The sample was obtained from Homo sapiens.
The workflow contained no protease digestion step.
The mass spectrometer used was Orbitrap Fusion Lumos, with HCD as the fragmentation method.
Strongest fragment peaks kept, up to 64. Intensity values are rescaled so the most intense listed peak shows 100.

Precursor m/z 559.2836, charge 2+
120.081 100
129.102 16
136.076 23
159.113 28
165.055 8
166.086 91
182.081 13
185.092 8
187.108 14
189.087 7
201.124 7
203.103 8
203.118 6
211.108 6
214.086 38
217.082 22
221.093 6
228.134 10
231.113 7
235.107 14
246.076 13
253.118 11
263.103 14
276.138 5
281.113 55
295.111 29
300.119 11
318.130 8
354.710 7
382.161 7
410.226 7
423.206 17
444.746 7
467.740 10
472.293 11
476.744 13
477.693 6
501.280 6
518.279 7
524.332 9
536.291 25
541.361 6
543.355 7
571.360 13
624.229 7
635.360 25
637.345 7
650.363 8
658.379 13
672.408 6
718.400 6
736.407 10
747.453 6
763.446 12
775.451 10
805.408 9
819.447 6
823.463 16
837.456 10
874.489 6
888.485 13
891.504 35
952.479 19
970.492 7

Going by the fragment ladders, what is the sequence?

Taking the precursor at m/z 559.2836 with its charge of 2+, we get a neutral mass of 1116.553 Da.

y series, reading in from the C-terminus, initial value water plus a proton (19.018):
y1 166.086: +147.068 = F
y2 281.113: +115.027 = D
y3 382.161: +101.048 = T
y(n) 823.463: +441.302 = an open gap
y(n) 970.492: +147.029 = M(+15.99)
Interval from the last y ion to the full peptide (MH+): 147.07 = F

b series, reading in from the N-terminus, initial value a proton (1.007):
b2 295.111: +294.104 = perhaps F + M(+15.99), or M + Y (order unknown)
b3 423.206: +128.095 = K
b4 536.291: +113.085 = L/I
b5 635.360: +99.069 = V
b6 736.407: +101.047 = T
b7 837.456: +101.049 = T
b8 952.479: +115.023 = D
Final b -> MH+ less water: 147.07 = F

The match is the peptide FM[+15.9949]KIVTTDF. Its calculated mass is 1116.553 Da. The masses do not tell L from I, so that choice is not read from the ladders.

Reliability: 0.99
Ion assignments:
120.081: immonium F
166.086: y1
185.092: int(TT-H2O)
189.087: int(TD-CO)
201.124: int(VT)
203.103: int(TT)
217.082: int(TD)
231.113: b2-CH4SO
263.103: y2-H2O
276.138: int(M[+15.9949]K)
281.113: y2
295.111: b2
300.119: int(TTD-H2O)
318.130: int(TTD)
382.161: y3
410.226: b7-H2O++
423.206: b3
467.740: b8-H2O++
472.293: b4-CH4SO
476.744: b8++
518.279: b4-H2O
536.291: b4
571.360: b5-CH4SO
635.360: b5
672.408: b6-CH4SO
718.400: b6-H2O
736.407: b6
819.447: b7-H2O
823.463: y7
837.456: b7
888.485: b8-CH4SO
952.479: b8
970.492: y8